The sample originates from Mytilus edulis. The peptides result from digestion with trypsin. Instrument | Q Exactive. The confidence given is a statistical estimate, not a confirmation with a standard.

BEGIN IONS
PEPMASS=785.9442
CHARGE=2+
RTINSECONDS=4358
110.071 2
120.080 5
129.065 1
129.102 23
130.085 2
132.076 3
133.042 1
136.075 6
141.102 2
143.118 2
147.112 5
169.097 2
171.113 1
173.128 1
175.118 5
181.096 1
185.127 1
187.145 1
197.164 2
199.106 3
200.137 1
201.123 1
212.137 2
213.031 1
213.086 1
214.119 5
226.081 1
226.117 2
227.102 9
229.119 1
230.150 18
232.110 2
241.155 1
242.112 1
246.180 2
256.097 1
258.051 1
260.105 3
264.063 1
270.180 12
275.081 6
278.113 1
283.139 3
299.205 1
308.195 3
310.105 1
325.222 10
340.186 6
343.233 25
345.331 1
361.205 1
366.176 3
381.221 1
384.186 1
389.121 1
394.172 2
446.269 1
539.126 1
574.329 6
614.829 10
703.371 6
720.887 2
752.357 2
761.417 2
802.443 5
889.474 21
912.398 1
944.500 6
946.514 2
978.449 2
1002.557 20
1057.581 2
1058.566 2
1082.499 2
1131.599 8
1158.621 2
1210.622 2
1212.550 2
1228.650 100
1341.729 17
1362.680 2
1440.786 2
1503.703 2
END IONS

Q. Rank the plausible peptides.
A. TKLPELSVEQSIAR, high

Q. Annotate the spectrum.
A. {"y1": 175.118, "y4": 446.269, "y5": 574.329, "y6": 703.371, "y7": 802.443, "y8": 889.474, "y9": 1002.557, "y10": 1131.599, "y11": 1228.650, "y11++": 614.829, "y12": 1341.729, "b2": 230.150, "b3": 343.233, "b2-H2O": 212.137, "b3-H2O": 325.222, "internal-LS-CO": 173.128, "internal-IA": 185.127, "internal-PE-CO": 199.106, "internal-LS": 201.123, "internal-PE": 227.102, "internal-VE": 229.119, "internal-LPE": 340.186}

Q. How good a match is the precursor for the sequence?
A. The error is +0.8 ppm relative to the theoretical m/z of 785.9436.

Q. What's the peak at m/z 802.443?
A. The ion y7 accounts for m/z 802.443: the last 7 residues (VEQSIAR), charge 1+.

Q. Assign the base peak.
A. The peak at m/z 1228.650 is y11: the last 11 residues (PELSVEQSIAR), charge 1+.